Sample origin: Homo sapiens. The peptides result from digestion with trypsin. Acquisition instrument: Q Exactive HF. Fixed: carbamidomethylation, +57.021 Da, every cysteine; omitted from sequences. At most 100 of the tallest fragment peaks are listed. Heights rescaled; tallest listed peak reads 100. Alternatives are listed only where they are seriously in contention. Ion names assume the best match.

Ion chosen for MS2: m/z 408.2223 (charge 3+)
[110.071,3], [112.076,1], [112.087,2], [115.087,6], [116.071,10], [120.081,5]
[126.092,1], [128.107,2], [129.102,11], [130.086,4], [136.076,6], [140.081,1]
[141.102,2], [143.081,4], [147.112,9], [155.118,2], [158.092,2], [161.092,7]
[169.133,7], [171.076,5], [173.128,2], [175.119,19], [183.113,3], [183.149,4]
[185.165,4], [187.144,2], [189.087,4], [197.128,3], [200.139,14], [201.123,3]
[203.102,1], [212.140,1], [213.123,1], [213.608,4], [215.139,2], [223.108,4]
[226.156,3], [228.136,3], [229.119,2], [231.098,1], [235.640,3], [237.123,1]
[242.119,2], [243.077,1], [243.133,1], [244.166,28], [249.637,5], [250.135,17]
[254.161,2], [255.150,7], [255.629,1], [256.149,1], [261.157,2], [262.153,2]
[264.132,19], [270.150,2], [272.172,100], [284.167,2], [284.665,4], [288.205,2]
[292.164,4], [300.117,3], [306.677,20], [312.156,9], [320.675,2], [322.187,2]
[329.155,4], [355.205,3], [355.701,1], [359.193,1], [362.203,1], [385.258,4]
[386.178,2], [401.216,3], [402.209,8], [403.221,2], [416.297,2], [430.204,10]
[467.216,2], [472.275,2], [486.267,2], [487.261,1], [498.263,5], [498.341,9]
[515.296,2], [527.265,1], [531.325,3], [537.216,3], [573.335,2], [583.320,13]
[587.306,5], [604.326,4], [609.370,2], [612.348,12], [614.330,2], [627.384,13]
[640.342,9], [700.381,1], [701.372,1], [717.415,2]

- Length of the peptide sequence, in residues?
  Peptide length = 11 residues.

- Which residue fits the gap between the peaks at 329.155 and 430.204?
  Peak-to-peak difference 101.049; matches threonine (T), residue mass 101.048.

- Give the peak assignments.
  175.119 → y1+ +R
272.172 → y2+ +P
486.267 → y4+ +VD
583.320 → y5+ +P
292.164 → y5++
329.155 → b3+ +GDR
430.204 → b4+ +T
264.132 → b5++ +P
640.342 → b6+ +L
320.675 → b6++
158.092 → y1-NH3+
254.161 → y2-H2O+
402.209 → a4+
612.348 → a6+
312.156 → internal PVD
112.087 → imm. R-NH3

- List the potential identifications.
  GDRTPLPVDPR
Match confidence: secure, 99%
Competing matches: nothing close

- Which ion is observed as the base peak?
  m/z 272.172 is y2+: the last 2 residues (PR), charge 1+.

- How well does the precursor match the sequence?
  The deviation from the calculated m/z of 408.2228 is -1.2 ppm.

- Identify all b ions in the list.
  b3, b4, b5 and b6.